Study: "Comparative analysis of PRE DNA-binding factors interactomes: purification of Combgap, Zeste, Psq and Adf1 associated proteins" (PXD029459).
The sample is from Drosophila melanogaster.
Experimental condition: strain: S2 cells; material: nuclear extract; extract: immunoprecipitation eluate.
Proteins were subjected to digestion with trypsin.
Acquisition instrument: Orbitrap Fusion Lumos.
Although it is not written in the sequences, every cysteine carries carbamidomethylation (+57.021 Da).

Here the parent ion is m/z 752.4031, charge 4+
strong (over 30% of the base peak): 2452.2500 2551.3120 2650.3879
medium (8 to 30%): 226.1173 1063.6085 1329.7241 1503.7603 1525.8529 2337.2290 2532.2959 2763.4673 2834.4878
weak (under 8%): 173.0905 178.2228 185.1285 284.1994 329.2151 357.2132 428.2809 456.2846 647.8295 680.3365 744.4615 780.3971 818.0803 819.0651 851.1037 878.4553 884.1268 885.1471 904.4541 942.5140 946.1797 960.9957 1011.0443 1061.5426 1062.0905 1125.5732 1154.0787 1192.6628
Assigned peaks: y7 at 744.4615, y10 at 1063.6085, y11 at 1192.6628, y12 at 1329.7241, y14 at 1525.8529, y18²⁺ at 942.5140, y19²⁺ at 1011.0443, y23 at 2337.2290, y24 at 2452.2500, y24³⁺ at 818.0803, y25 at 2551.3120, y25³⁺ at 851.1037, y26 at 2650.3879, y26³⁺ at 884.1268, y27 at 2763.4673, y28 at 2834.4878, b2 at 173.0905, b4 at 357.2132, b5 at 456.2846, b3-H2O at 226.1173, internal AL at 185.1285, internal ALV at 284.1994
Likeliest peptide: ATALVVDSGATHTSAVPVHEGYVLSQAVVK
How sure: fairly confident
Other contenders: none close
Monoisotopic mass: 3005.5822 Da
Explained intensity: 82%
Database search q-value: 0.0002
From protein: Brahma associated protein 55kD (Bap55, Q7K012)
Order not fixed by the main ion series: A1-T2, S8-T11, T13-V16, P17-V18, G21-V23, L24-K30